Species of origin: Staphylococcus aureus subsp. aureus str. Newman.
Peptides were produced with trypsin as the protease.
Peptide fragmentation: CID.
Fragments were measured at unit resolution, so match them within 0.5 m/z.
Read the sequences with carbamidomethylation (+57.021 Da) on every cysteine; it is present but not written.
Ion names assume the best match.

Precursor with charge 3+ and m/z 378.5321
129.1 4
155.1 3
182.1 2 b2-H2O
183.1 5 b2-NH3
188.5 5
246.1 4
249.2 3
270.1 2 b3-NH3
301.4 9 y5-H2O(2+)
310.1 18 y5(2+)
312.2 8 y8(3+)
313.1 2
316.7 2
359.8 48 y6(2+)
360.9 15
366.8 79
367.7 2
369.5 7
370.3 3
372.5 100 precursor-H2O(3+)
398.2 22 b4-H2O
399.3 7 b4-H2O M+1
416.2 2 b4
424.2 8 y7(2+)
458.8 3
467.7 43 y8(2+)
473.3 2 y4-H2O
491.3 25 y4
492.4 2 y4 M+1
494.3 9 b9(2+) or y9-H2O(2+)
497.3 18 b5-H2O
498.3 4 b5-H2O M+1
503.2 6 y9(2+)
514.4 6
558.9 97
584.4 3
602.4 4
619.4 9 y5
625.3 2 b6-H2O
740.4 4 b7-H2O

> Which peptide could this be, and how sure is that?
#1 QASEVQDTKK (almost certain)

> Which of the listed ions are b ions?
b4.

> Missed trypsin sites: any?
1 altogether: after K9.

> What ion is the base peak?
m/z 372.5 is assigned as precursor-H2O(3+), that is, the whole peptide after loss of water.